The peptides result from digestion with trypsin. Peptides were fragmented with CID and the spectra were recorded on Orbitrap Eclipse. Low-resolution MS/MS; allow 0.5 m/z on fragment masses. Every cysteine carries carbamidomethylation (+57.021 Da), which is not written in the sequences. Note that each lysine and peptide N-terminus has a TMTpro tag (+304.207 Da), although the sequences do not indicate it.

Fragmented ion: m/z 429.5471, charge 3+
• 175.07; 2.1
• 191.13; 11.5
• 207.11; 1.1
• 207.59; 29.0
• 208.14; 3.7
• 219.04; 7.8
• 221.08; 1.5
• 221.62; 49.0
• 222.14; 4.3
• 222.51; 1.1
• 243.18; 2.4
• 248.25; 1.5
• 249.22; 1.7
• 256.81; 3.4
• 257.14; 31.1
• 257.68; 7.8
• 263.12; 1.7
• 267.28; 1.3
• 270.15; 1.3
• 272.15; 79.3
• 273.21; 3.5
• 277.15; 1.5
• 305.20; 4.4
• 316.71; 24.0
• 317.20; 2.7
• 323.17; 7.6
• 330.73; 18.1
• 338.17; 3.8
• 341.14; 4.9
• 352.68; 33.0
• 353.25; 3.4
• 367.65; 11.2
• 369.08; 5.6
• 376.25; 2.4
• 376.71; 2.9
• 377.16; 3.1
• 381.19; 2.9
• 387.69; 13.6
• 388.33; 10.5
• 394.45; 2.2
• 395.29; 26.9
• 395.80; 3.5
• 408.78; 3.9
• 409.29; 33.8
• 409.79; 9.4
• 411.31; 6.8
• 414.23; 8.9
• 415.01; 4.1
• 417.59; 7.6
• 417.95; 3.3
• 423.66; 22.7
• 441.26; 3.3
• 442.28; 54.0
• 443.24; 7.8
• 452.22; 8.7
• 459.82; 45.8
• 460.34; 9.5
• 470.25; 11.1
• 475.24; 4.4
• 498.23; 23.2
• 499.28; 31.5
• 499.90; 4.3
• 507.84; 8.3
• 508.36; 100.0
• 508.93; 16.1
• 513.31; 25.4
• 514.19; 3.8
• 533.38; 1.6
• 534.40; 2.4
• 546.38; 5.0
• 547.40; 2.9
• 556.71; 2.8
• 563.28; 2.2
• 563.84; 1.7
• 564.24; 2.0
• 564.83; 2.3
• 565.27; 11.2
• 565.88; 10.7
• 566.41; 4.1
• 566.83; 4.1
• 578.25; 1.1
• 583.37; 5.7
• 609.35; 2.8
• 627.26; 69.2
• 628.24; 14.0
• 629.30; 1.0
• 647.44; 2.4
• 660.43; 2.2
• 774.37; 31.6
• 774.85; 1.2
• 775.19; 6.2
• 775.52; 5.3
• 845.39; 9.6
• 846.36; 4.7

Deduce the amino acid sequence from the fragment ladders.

From precursor m/z 429.5471 and charge 3+, the neutral mass comes to 1285.619 Da.

Take water plus a proton (19.018) as the start and read the y series from the C-terminus:
y1 175.07: +156.05 = R
y2 338.17: +163.10 = Y
y3 498.23: +160.06 = C(+57.02)
y4 627.26: +129.03 = E
y5 774.37: +147.11 = F
y6 845.39: +71.02 = A
Taking the last y ion from MH+ leaves 441.24 = H with the terminal +304.21

From a start of one proton (1.007), the b ions read from the N-terminal end:
b1 442.28: +441.27 = H with the terminal +304.21
b2 513.31: +71.03 = A
b3 660.43: +147.12 = F

This spectrum was matched to HAFECYR, which has a computed mass of 1285.620 Da.

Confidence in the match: 99%
Fragment ions: y_4 (627.26) | b_1 (442.28) | b_1++ (221.62) | y_5 (774.37) | b_2++ (257.14) | b_4++ (395.29) | b_2 (513.31) | y_3 (498.23) | b_3++ (330.73) | y_4 isotope (628.24) | y_5++ (387.69) | y_6 (845.39) | a_1 or y_6-H2O++ (414.23) | b_1 isotope (443.24) | y_6 isotope (846.36) | b_5++ (475.24) | b_2 isotope (514.19) | y_2 (338.17) | b_3 (660.43) | y_1 (175.07)